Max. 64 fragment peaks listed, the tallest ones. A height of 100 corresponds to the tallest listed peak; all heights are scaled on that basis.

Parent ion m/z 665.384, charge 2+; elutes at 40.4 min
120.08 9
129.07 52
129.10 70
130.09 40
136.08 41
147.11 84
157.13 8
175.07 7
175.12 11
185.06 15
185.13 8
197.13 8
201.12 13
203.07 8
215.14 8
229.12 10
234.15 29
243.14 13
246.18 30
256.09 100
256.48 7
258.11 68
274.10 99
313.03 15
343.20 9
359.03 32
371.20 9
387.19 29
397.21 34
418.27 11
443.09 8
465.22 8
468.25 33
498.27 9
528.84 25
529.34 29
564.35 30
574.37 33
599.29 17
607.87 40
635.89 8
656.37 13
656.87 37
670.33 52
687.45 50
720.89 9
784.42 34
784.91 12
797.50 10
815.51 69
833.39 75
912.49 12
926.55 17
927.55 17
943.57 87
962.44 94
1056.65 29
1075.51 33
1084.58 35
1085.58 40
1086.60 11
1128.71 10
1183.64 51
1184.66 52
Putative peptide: DSALQQLRTAVK
Probability correct: 99%
PTMs: none; Elemental formula: C56H100N18O19; Calculated monoisotopic mass: 1328.7412 Da; Intensity explained: 58%; Bond coverage: 10 of 11; Taxon: Homo sapiens; Residues whose order the peaks leave open: T9-A10
Annotated peaks:
* 147.11 = y1
* 246.18 = y2
* 418.27 = y4
* 574.37 = y5
* 687.45 = y6
* 815.51 = y7
* 943.57 = y8
* 1056.65 = y9
* 528.84 = y9(2+)
* 564.35 = y10(2+)
* 607.87 = y11(2+)
* 203.07 = b2
* 274.10 = b3
* 387.19 = b4
* 912.49 = b8
* 1084.58 = b10
* 1183.64 = b11
* 129.10 = y1-H2O
* 130.09 = y1-NH3
* 797.50 = y7-H2O
* 926.55 = y8-NH3
* 185.06 = b2-H2O
* 256.09 = b3-H2O
* 498.27 = b9-H2O(2+)
* 175.07 = a2
* 656.37 = parent-H2O(2+)
* 656.87 = parent-NH3(2+)
* 157.13 = internal AL-CO
* 185.13 = internal AL
* 529.34 = y9(2+) isotope
* 927.55 = y8-NH3 isotope
* 1085.58 = b10 isotope

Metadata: This sample is of Homo sapiens origin. Digestion protease: trypsin. Fragmentation was carried out by HCD.